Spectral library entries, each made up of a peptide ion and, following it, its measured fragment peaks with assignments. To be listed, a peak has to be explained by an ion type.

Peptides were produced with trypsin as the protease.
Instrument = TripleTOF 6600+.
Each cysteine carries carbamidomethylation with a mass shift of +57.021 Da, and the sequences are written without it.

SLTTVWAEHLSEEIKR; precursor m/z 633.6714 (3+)
(173.129,100.00)[a2]  (175.116,15.90)[y1]  (201.123,63.21)[b2]  (284.159,13.24)[b3-H2O]  (302.171,22.97)[b3]  (484.271,11.70)[b5-H2O]  (699.360,19.72)[y11++]  (761.421,21.63)[y6]  (874.488,11.52)[y7]  (1011.570,20.16)[y8]
(1211.640,22.98)[y10]  (1397.719,13.59)[y11]
Probability correct: 0.99

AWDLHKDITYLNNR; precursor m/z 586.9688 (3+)
(136.077,11.56)[imm(Y)]  (230.128,23.11)[a2]  (258.123,23.11)[b2]  (373.157,28.90)[b3]  (403.209,34.67)[y3]  (516.289,63.56)[y4]  (622.302,22.19)[b10++]  (679.352,100.00)[y5]  (742.890,11.56)[y12-NH3++]  (780.396,46.56)[y6]
(866.412,17.33)[b7]  (1136.602,17.33)[y9]  (1501.774,80.72)[y12]
Probability correct: 0.99